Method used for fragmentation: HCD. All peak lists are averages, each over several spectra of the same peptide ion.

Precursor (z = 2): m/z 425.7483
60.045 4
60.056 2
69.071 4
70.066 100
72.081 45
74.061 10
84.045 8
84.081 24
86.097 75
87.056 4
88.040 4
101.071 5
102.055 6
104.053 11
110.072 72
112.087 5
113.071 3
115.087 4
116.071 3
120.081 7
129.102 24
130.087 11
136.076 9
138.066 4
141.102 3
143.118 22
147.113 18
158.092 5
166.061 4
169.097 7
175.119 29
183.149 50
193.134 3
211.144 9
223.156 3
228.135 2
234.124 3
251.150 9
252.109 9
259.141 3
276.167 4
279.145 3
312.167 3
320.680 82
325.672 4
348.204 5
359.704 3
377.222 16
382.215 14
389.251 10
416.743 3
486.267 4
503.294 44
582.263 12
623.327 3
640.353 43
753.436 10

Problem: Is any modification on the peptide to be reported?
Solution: No, there is none to report.

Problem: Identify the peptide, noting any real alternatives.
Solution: PLHNLTR, 99%

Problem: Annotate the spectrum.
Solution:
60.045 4 ?
60.056 2 ?
69.071 4 ?
70.066 100 imm(P)
72.081 45 ?
74.061 10 imm(T)
84.045 8 ?
84.081 24 ?
86.097 75 imm(L/I)
87.056 4 imm(N)
88.040 4 ?
101.071 5 ?
102.055 6 ?
104.053 11 ?
110.072 72 imm(H)
112.087 5 imm(R-17)
113.071 3 ?
115.087 4 ?
116.071 3 ?
120.081 7 ?
129.102 24 ?
130.087 11 ?
136.076 9 ?
138.066 4 ?
141.102 3 ?
143.118 22 ?
147.113 18 ?
158.092 5 y1-17
166.061 4 ?
169.097 7 ?
175.119 29 y1
183.149 50 a2
193.134 3 b2-18
211.144 9 b2
223.156 3 internal LH-28
228.135 2 internal NL
234.124 3 ?
251.150 9 internal LH
252.109 9 internal HN
259.141 3 y2-17
276.167 4 y2
279.145 3 ?
312.167 3 y5-17^2
320.680 82 y5^2
325.672 4 ?
348.204 5 b3
359.704 3 ?
377.222 16 y6^2
382.215 14 ?
389.251 10 y3
416.743 3 precursor-18^2
486.267 4 y4-17
503.294 44 y4
582.263 12 ?
623.327 3 y5-17
640.353 43 y5
753.436 10 y6